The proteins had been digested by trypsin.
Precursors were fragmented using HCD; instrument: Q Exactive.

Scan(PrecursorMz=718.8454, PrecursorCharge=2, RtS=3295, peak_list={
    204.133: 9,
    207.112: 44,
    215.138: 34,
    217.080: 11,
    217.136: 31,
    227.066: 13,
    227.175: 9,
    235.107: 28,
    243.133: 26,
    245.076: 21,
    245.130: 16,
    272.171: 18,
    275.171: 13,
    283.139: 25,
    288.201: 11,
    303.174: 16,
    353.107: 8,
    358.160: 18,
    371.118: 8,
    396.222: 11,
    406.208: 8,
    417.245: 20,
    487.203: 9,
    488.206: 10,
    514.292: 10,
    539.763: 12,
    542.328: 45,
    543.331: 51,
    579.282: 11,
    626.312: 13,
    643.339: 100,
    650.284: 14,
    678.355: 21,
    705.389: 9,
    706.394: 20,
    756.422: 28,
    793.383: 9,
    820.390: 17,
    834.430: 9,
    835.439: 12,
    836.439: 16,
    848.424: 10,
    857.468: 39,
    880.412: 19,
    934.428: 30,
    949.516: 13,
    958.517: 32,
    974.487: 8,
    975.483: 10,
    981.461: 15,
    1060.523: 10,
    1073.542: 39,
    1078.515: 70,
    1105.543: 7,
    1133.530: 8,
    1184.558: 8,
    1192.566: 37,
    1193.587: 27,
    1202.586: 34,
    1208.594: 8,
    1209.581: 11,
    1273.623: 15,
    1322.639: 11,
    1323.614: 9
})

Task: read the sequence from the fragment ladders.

The neutral mass is 1435.676 Da for the 2+ precursor at m/z 718.8454.

Series: y; read from: C-terminus; start: water plus a proton (19.018):
y2 303.174: +284.156 = a gap that fits Q + R (order open)
y4 579.282: +276.108 = a gap that fits E + F (order open)
y5 678.355: +99.073 = V
y6 793.383: +115.028 = D
y7 880.412: +87.029 = S
y8 981.461: +101.049 = T
y9 1078.515: +97.054 = P
y10 1192.566: +114.051 = N
y11 1323.614: +131.048 = M
Last y -> MH+ (whole peptide): 113.07 = L/I

Result: LMNPTSDV[276.108][284.156], incomplete where a mass is shown. L is written for L/I.

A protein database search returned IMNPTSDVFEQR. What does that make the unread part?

FE weighs 276.111, for the gap of 276.108.
QR weighs 284.160, for the gap of 284.156.
Its calculated mass is 1435.677 Da, and the precursor gives 1435.676.

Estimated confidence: confident
Ions assigned: y9 (1078.515), y10 (1192.566), a2 (217.136), y5 (678.355), y7 (880.412), b2 (245.130), y2 (303.174), y8 (981.461), y9++ (539.763), y4 (579.282), y9-H2O (1060.523), y11 (1323.614), y6 (793.383)